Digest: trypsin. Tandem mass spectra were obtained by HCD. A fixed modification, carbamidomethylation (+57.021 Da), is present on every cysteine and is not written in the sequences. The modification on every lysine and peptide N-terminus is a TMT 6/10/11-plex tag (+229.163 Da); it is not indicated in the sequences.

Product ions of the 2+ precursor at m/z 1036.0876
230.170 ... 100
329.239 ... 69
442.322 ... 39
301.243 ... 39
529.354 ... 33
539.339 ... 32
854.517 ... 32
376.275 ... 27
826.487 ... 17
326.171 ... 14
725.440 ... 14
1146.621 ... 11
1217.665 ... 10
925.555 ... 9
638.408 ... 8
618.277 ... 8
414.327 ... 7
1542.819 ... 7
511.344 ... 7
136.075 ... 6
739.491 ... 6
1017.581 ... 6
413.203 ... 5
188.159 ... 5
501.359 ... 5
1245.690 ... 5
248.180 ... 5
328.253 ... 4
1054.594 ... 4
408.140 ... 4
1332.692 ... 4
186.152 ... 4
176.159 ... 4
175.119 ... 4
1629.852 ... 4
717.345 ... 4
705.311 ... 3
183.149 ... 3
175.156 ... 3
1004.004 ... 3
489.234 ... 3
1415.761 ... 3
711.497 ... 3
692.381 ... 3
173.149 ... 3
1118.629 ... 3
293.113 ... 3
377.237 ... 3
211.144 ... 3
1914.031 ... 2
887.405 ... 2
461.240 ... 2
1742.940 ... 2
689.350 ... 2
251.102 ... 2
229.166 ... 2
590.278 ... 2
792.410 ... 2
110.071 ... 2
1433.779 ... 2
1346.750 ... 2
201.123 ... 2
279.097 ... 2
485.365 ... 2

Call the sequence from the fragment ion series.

For precursor m/z 1036.0876 and charge 2+: neutral mass 2070.161 Da.

y-ion series, C-terminus onward, starting at 19.018 (water plus a proton):
y1 376.275: +357.257 = K(+229.16)
y2 539.339: +163.064 = Y
y3 638.408: +99.069 = V
y4 725.440: +87.032 = S
y5 826.487: +101.047 = T
y6 925.555: +99.068 = V
y7 1054.594: +129.039 = E
y8 1217.665: +163.071 = Y
y9 1332.692: +115.027 = D
y11 1542.819: +210.127 = a gap, perhaps L/I + P
y12 1629.852: +87.033 = S
y13 1742.940: +113.088 = L/I
From the final y ion to the full peptide (MH+): 328.23 = V with the terminal +229.16

b ladder (N-terminus first), start = proton (1.007):
b1 329.239: +328.232 = V with the terminal +229.16
b2 442.322: +113.083 = L/I
b3 529.354: +87.032 = S
b5 739.491: +210.137 = a gap, perhaps L/I + P
b6 854.517: +115.026 = D
b7 1017.581: +163.064 = Y
b8 1146.621: +129.040 = E
b9 1245.690: +99.069 = V
b10 1346.750: +101.060 = T
b11 1433.779: +87.029 = S
The whole peptide (MH+ - H2O) lies 619.38 above the last b ion, matching a gap, left open

Result: VLS<gap 210.137>DYEVTSVYK, incomplete where a mass is shown. I and L are not distinguished.

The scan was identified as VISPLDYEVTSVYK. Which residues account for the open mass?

- PL: calculated 210.137, observed 210.137
The peptide's calculated mass is 2070.165 Da.

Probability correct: 99%
Fragment matches: 136.075 [immonium Y], 183.149 [PL-CO internal], 201.123 [IS internal], 211.144 [PL internal], 230.170 [intact tag], 251.102 [DY-CO internal], 279.097 [DY internal], 293.113 [YE internal], 301.243 [a1], 326.171 [PLD internal], 329.239 [b1], 376.275 [y1], 408.140 [DYE internal], 413.203 [SPLD internal], 414.327 [a2], 442.322 [b2], 489.234 [PLDY internal], 501.359 [a3], 511.344 [b3-H2O], 529.354 [b3], 539.339 [y2], 618.277 [PLDYE internal], 638.408 [y3], 711.497 [a5], 717.345 [PLDYEV internal], 725.440 [y4], 739.491 [b5], 826.487 [y5], 854.517 [b6], 925.555 [y6], 1017.581 [b7], 1054.594 [y7], 1118.629 [a8], 1146.621 [b8], 1217.665 [y8], 1245.690 [b9], 1332.692 [y9], 1346.750 [b10], 1415.761 [b11-H2O], 1433.779 [b11], 1542.819 [y11], 1629.852 [y12], 1742.940 [y13]